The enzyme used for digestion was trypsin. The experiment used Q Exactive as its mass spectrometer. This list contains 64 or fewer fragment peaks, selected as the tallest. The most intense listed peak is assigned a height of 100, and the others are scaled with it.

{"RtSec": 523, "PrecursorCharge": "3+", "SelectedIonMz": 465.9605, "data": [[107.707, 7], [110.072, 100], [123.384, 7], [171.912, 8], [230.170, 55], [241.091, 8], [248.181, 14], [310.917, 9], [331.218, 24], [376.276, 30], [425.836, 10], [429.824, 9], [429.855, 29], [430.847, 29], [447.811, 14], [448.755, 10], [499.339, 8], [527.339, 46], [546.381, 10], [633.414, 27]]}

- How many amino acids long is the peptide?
  Number of residues: 9.

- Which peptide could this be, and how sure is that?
  (+229.16)-TPVVHSGLK(+229.16)
How sure: 99%

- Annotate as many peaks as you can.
  - immonium H, 110.072
- cleaved tag, 230.170
- b1, 331.218
- y1, 376.276
- a3, 499.339
- b3, 527.339
- y3, 546.381
- y4, 633.414

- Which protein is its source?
  Uricase (uox, Q6DG85), residues 145 to 153.

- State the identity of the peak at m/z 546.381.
  The identity of the m/z 546.381 peak is y3: the last 3 residues (GLK), charge 1+.

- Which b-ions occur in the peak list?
  b1 and b3.